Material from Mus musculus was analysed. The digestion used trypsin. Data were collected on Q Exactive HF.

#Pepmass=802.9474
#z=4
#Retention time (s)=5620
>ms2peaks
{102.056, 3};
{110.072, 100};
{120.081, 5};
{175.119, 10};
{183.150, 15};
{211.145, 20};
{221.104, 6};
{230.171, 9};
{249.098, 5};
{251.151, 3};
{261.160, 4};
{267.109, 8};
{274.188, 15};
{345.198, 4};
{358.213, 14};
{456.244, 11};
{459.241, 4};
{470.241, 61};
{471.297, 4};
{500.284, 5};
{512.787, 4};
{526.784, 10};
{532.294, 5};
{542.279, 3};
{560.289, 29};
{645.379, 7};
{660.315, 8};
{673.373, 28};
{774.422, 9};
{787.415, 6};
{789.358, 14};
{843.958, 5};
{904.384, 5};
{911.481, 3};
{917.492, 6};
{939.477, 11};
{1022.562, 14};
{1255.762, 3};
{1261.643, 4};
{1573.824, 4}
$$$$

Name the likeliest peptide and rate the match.
(+229.16)-DNTIEHLLPLFLAQLK(+229.16)DEC(+57.02)PEVR
Match probability: 0.99
Competing matches: none in contention

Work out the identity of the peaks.
E immonium 102.056; H immonium 110.072; F immonium 120.081; y1 175.119; LP-CO internal 183.150; LP internal 211.145; intact tag 230.171; EH-H2O internal 249.098; HL internal 251.151; LF internal 261.160; EH internal 267.109; y2 274.188; b1 345.198; PLF internal 358.213; b2 459.241; b6^2+ 470.241; LPLF internal 471.297; y4 500.284; b7^2+ 526.784; a3 532.294; b3-H2O 542.279; b3 560.289; a4 645.379; y5 660.315; b4 673.373; y11^2+ 787.415; y6 789.358; y12^2+ 843.958; y7 904.384; a6 911.481; y13^2+ 917.492; b6 939.477; y15^2+ 1022.562; y8 1261.643; y11 1573.824

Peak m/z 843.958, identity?
m/z 843.958 corresponds to y12^2+, i.e. the last 12 residues (LAQLKDECPEVR), charge 2+.